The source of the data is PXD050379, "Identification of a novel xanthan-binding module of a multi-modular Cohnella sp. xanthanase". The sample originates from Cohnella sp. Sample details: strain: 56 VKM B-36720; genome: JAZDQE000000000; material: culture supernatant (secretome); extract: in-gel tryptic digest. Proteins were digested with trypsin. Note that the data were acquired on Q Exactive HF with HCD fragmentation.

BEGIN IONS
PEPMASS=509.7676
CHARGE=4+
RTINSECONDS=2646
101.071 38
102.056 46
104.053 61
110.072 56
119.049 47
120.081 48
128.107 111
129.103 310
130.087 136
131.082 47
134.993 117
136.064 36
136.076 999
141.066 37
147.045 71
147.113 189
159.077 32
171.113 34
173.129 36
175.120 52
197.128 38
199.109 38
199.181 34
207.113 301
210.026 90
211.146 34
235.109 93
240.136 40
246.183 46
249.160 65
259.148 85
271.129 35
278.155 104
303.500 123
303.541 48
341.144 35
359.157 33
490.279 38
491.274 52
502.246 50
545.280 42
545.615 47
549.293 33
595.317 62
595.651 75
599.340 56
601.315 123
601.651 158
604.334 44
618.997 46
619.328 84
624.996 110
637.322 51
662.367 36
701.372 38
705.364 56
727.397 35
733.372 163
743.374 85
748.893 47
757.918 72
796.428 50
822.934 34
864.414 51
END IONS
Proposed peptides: {"YAGTEIKYEGKEYLIMK": 0.99}
PTMs: none
Monoisotopic mass: 2035.0336 Da
Error: +3.8 ppm
Share of listed intensity explained: 55%
Backbone bonds with an ion: 9 of 16
Stretches of unproven order: G3-E5, Y8-E9, G10-K11, E12-I15
Ions assigned:
102.056,imm E
104.053,imm M
129.103,y1-H2O
130.087,y1-NH3
131.082,internal GT-CO
136.076,imm Y
141.066,internal GT-H2O
147.113,y1
159.077,internal GT
207.113,a2
235.109,b2
278.155,y2
359.157,internal AGTE
491.274,y8^2
601.315,y15^3
601.651,y15^3 isotope
624.996,y16^3
637.322,y10^2
701.372,y11^2
757.918,y12^2
796.428,y6